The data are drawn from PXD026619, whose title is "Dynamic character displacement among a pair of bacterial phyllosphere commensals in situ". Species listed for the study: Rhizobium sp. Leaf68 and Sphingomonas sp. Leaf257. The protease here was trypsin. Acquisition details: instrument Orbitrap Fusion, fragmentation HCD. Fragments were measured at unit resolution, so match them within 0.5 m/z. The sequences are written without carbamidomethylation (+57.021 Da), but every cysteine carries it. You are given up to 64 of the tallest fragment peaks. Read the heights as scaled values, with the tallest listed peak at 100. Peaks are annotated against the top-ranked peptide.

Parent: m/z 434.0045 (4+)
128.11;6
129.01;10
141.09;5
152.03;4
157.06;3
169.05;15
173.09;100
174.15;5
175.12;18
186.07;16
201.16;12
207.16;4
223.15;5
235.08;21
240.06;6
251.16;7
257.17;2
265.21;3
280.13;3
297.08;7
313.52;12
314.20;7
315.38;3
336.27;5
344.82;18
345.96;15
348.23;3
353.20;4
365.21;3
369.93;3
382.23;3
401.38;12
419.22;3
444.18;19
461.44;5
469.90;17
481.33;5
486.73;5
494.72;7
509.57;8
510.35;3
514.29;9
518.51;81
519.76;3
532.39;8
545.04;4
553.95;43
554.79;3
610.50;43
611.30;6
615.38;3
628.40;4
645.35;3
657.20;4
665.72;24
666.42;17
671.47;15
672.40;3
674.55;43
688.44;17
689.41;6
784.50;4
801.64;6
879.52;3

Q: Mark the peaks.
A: 175.12 (y1 +R), 444.18 (y3 +LR), 688.44 (y5 +PF), 344.82 (y5^2), 801.64 (y6 +L), 401.38 (y6^2), 469.90 (y7^2 +H), 313.52 (y7^3), 518.51 (y8^2 +P), 553.95 (y9^2 +A), 610.50 (y10^2 +L), 674.55 (y11^2 +Q), 201.16 (b2 +SL), 514.29 (b5 +GQQ), 645.35 (b12^2), 671.47 (y5-NH3), 784.50 (y6-NH3), 173.09 (a2), 672.40 (y5-NH3 isotope), 689.41 (y5 isotope)

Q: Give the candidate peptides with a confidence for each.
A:
* SLGQQLAPHLPFLRR: 99%